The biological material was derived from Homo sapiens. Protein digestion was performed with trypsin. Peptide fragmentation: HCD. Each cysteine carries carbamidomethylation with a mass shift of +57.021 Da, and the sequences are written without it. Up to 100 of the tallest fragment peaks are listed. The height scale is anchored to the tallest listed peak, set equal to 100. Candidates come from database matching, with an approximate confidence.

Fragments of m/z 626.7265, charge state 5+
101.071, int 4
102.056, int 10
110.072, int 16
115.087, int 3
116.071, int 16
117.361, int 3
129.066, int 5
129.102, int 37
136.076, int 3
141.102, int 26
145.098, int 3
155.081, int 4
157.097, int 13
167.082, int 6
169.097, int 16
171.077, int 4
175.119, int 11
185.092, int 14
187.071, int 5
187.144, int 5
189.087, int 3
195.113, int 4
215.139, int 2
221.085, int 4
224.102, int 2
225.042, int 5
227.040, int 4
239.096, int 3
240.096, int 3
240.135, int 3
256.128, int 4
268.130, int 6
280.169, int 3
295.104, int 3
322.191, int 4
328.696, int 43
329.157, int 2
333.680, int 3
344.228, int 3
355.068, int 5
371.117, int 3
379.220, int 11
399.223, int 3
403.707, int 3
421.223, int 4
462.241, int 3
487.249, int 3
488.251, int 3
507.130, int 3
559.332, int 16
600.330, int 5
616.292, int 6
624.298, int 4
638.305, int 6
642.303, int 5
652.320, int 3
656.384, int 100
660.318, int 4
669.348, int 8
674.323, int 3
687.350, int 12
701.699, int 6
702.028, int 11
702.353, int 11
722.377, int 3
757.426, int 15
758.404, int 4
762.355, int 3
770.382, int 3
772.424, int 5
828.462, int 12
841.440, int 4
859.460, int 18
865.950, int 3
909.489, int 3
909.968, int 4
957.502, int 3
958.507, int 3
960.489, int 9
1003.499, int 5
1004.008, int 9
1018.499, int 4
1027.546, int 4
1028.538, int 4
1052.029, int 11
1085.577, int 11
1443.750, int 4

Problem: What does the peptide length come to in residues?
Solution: Length: 31 residues.

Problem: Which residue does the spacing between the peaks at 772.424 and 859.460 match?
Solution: Here the gap is 87.036, a match for serine (S) with its residue mass of 87.032.

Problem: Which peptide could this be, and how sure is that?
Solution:
1. KKEVDATSPAPSTSSTVKTEGAEATPGAQKR [99%]

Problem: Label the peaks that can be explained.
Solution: 101.07 is immonium Q, 102.06 is immonium E, 129.07 is internal GA, 129.10 is b2++, 141.10 is internal PA-CO, 155.08 is internal PG, 157.10 is internal SP-CO, 167.08 is internal SP-H2O, 169.10 is internal PA, 171.08 is internal TS-H2O, 175.12 is y1, 185.09 is internal SP, 187.07 is internal DA, 189.09 is internal TS, 256.13 is internal SPA, 280.17 is y5++, 328.70 is y6++, 379.22 is y7++, 421.22 is b8-H2O++, 559.33 is y5, 600.33 is b5, 656.38 is y6, 669.35 is y20+++, 701.70 is y21+++, 702.03 is y21+++ 13C, 722.38 is y14++, 757.43 is y7, 772.42 is b7, 828.46 is y8, 841.44 is b8-H2O, 859.46 is b8, 865.95 is y17++, 909.49 is y18++, 957.50 is y9, 958.51 is b19++, 1003.50 is y20++, 1004.01 is y20++ 13C, 1027.55 is b10, 1028.54 is y10, 1052.03 is y21++, 1085.58 is y11, 1443.75 is y14